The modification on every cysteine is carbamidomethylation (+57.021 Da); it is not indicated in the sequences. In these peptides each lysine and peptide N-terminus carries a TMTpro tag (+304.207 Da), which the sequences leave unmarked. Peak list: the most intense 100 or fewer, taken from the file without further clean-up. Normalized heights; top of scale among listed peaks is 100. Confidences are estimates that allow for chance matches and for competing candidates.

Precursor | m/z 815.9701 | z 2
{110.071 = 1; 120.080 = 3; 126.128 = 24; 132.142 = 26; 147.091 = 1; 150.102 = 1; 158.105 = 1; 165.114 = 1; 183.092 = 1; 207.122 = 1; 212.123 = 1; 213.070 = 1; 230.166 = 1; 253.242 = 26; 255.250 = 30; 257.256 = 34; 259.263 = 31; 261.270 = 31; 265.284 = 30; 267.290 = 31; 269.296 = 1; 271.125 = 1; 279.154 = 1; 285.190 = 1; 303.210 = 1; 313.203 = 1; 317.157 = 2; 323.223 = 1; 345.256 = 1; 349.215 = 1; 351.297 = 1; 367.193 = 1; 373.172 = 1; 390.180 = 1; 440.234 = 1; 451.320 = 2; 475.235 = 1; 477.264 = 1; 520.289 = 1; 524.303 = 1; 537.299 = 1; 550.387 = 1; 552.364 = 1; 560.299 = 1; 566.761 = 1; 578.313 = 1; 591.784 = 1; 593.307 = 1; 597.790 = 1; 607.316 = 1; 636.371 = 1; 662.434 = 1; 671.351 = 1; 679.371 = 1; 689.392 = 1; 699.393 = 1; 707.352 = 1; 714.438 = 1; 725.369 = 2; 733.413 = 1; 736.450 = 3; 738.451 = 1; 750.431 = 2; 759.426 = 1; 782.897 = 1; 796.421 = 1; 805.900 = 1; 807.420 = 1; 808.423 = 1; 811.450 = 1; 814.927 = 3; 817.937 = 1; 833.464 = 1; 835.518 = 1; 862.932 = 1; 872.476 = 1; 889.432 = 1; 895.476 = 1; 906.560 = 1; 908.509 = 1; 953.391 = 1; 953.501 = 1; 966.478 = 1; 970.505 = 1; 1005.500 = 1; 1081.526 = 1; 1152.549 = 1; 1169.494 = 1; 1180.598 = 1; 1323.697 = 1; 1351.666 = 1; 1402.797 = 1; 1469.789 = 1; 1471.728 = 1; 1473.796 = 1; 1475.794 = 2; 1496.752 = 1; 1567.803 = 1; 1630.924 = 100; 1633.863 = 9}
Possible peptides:
* GDTFAVGEVK, probability 90%
Modified residues: only the fixed ones | Molecular formula: C61[13C]14H121N13[15N]4O22 | Matched intensity: 38% | Bonds covered: 7 of 9 | Precursor neutral mass: 1629.926 Da
Ions assigned:
immonium F	120.080
reporter	126.128
reporter	132.142
y1	451.320
b2	477.264
y2	550.387
b3-18	560.299
b3	578.313
b4	725.369
y4	736.450
b5	796.421
y5	835.518
b6	895.476
y6	906.560
b9	1180.598
p	1630.924

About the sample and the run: Organism(s): Cricetulus griseus. The digest was prepared with trypsin. Instrument | timsTOF Pro.